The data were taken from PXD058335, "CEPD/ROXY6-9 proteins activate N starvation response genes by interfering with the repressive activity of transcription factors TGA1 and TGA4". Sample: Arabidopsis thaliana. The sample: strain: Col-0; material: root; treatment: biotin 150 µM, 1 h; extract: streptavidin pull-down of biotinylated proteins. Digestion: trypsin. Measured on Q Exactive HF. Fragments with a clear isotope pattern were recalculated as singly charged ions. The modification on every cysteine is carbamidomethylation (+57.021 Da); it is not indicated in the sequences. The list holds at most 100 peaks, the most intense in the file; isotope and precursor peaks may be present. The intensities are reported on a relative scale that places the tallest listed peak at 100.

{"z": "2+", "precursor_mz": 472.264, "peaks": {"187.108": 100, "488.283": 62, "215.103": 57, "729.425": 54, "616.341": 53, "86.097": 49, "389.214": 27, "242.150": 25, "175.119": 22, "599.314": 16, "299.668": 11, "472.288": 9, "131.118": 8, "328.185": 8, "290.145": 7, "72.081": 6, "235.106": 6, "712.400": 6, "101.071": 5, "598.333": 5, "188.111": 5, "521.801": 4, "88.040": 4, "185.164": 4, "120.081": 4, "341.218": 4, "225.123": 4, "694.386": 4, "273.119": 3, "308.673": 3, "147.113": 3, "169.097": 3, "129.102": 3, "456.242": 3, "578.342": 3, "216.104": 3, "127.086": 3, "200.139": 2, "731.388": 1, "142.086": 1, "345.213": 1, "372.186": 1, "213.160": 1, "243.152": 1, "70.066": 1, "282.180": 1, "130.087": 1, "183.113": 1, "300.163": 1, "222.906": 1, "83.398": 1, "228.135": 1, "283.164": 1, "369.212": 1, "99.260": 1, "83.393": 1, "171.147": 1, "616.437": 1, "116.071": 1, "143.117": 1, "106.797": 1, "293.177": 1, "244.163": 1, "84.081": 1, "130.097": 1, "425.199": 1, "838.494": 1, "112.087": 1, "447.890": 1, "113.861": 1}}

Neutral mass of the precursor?
Result 942.513 Da; calc: (m/z − 1.00728) × 2.

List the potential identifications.
DVLQVVDR
Probability correct: 0.99

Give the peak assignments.
ion	m/z
imm(V)	72.08
imm(L/I)	86.10
a1	88.04
imm(Q)	101.07
imm(R-NH3)	112.09
y1	175.12
internal-VL-CO	185.16
a2	187.11
a2 isotope	188.11
internal-QV-CO	200.14
internal-VL	213.16
b2	215.10
b2 isotope	216.10
internal-QV	228.14
internal-LQ	242.15
internal-LQ isotope	243.15
y2-NH3	273.12
y2	290.15
y5-H2O++	299.67
y5-NH3++	300.16
y5++	308.67
b3	328.19
internal-VLQ	341.22
y3-NH3	372.19
y3	389.21
b4	456.24
y4	488.28
y5-H2O	598.33
y5-NH3	599.31
y5	616.34
y6-NH3	712.40
y6	729.43

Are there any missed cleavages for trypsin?
None were missed.